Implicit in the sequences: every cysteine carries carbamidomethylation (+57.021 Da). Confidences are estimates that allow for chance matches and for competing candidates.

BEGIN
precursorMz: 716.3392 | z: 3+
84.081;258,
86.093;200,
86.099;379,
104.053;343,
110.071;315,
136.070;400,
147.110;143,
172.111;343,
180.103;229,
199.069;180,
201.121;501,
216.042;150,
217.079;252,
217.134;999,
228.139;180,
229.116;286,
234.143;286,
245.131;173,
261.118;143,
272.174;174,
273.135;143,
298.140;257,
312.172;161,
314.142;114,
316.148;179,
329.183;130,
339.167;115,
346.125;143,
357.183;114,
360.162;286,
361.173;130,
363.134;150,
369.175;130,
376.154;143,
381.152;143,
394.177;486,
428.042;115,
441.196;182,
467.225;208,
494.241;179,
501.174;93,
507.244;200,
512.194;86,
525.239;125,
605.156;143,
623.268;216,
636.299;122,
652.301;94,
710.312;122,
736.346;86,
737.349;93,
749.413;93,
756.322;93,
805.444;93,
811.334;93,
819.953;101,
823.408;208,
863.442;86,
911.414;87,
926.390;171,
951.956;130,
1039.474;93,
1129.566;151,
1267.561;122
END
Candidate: MIDLSEESLHENIEICSK
Estimated confidence: probable
Modifications: only the fixed ones
Molecular formula: C89H147N23O34S2
Theoretical neutral mass: 2145.9922 Da
Precursor mass error: +1.7 ppm
Bonds covered: 7 of 17
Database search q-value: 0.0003
Neutral mass: 2145.996 Da
Stretches of unproven order: M1-I2, L4-E11, N12-I13, E14-I15
Identified fragments:
* 217.134 = a2+
* 394.177 = y3+
* 86.099 = Imm-L/I
* 104.053 = Imm-M
* 110.071 = Imm-H
* 234.143 = y2+
* 360.162 = b3+
* 84.081 = Imm-K-NH3
* 298.140 = int. DLS-H2O
* 467.225 = int. ESLH
* 316.148 = int. DLS
* 245.131 = b2+
* 147.110 = y1+
* 346.125 = int. SEE
* 381.152 = int. HEN
* 951.956 = y16++
* 636.299 = y5+
* 863.442 = y7+

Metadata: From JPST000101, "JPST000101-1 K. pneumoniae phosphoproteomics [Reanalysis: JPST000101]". Sample organism: Klebsiella pneumoniae. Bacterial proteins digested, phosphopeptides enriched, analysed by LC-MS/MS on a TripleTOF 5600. Experimental condition: extract: phosphopeptide enrichment. Digestion protease: trypsin. Source instrument: TripleTOF 5600.